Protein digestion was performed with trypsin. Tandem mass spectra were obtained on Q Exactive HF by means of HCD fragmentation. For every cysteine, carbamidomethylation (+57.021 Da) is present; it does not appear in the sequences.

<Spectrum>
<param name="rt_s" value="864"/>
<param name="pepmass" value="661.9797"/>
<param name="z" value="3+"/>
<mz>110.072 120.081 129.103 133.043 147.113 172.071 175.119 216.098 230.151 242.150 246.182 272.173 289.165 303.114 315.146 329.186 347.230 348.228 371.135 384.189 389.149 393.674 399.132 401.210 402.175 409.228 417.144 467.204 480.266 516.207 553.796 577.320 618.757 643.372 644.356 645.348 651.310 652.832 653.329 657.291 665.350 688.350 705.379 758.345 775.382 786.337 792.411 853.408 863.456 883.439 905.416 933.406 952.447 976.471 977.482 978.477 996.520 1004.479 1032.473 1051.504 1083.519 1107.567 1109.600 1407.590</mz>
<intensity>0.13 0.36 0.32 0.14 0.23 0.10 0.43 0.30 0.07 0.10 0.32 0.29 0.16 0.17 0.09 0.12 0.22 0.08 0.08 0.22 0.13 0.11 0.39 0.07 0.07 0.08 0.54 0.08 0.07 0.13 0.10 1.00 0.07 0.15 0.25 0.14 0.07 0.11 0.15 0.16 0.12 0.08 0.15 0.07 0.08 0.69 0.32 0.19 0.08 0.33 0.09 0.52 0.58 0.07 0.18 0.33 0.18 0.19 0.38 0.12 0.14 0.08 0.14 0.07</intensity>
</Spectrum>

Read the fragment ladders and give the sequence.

The 3+ precursor at m/z 661.9797 corresponds to a neutral mass of 1982.917 Da.

y ions in order from the C-terminus, measured from water plus a proton (19.018):
y1 175.119: +156.101 = R
y2 272.173: +97.054 = P
y3 409.228: +137.055 = H
y4 480.266: +71.038 = A
y5 577.320: +97.054 = P
y6 705.379: +128.059 = Q
y7 792.411: +87.032 = S
y8 952.447: +160.036 = C(+57.02)
y9 1051.504: +99.057 = V
From the final y ion to the whole peptide (MH+): 932.42 = an unassigned stretch

b series (read from the N-terminus; start 1.007, a proton):
b? 657.291: +656.284 = an unassigned stretch
b? 786.337: +129.046 = E
b? 933.406: +147.069 = F
b? 1032.473: +99.067 = V
b? 1407.590: +375.117 = an unassigned stretch

Partial sequence: {656.284}EFVCSQPAHPR.

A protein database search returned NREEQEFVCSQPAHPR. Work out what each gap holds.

- NREEQ: calculated 656.288, observed 656.284
Its calculated mass is 1982.902 Da, and the precursor gives 1982.917.

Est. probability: 99%
Peak annotations: 110.072 Imm-H; 120.081 Imm-F; 133.043 Imm-C(cam); 175.119 y1+; 216.098 int. SQ; 272.173 y2+; 289.165 y5++; 384.189 int. SQPA; 393.674 b6++; 409.228 y3+; 467.204 b7++; 480.266 y4+; 577.320 y5+; 657.291 b5+; 688.350 y6-NH3+; 705.379 y6+; 758.345 a6+; 775.382 y7-NH3+; 786.337 b6+; 792.411 y7+; 905.416 b15++; 933.406 b7+; 952.447 y8+; 1004.479 a8+; 1032.473 b8+; 1051.504 y9+; 1407.590 b11+